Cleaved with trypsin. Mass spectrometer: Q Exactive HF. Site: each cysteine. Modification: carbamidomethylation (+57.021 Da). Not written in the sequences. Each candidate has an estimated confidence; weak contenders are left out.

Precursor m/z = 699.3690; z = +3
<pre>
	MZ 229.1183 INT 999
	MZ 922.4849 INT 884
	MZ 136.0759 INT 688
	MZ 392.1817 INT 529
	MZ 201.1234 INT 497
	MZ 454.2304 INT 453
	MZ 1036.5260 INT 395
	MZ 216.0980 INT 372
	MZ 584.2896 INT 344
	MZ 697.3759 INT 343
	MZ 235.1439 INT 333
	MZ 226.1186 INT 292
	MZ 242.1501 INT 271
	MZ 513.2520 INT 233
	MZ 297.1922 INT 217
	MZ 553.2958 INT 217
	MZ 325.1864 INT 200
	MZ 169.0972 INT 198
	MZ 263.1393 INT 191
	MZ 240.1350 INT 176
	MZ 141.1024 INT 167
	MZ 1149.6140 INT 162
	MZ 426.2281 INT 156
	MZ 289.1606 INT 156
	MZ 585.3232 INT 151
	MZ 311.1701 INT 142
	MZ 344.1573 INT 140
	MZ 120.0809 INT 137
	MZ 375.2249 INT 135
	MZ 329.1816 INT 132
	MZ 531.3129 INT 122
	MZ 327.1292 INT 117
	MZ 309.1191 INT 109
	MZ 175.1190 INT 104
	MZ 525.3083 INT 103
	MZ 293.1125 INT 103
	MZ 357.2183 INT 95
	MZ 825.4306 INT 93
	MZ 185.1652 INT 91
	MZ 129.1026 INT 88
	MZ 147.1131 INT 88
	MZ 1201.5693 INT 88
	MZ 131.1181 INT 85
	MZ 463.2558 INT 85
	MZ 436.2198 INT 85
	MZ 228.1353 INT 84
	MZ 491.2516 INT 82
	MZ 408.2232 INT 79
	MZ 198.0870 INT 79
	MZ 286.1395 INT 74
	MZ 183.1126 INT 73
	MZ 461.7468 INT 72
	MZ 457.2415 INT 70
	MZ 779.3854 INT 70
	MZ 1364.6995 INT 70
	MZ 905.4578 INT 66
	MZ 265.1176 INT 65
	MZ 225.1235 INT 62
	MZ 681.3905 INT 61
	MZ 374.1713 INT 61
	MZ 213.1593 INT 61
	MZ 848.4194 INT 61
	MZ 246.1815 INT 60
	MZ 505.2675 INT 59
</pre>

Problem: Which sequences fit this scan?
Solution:
1) VEYVLQSQINPQLASHGGR: confident

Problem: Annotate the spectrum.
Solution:
136.0759: imm. Y
175.1190: y1+
185.1652: internal VL-CO
198.0870: internal QS-H2O
201.1234: a2+
213.1593: internal VL
216.0980: internal QS
226.1186: internal PQ
228.1353: internal IN
229.1183: b2+
235.1439: internal YV-CO
242.1501: internal LQ
263.1393: internal YV
265.1176: internal EY-CO
289.1606: y3+
293.1125: internal EY
311.1701: internal LQS-H2O
325.1864: internal INP
329.1816: internal LQS
344.1573: internal QSQ
374.1713: b3-H2O+
392.1817: b3+
457.2415: internal LQSQ
461.7468: y9++
463.2558: a4+
491.2516: b4+
505.2675: internal EYVL
513.2520: y5+
584.2896: y6+
697.3759: y7+
825.4306: y8+
905.4578: y9-NH3+
922.4849: y9+
1036.5260: y10+
1149.6140: y11+
1364.6995: y13+

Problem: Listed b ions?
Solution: b2, b3 and b4.

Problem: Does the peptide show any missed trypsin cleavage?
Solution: None.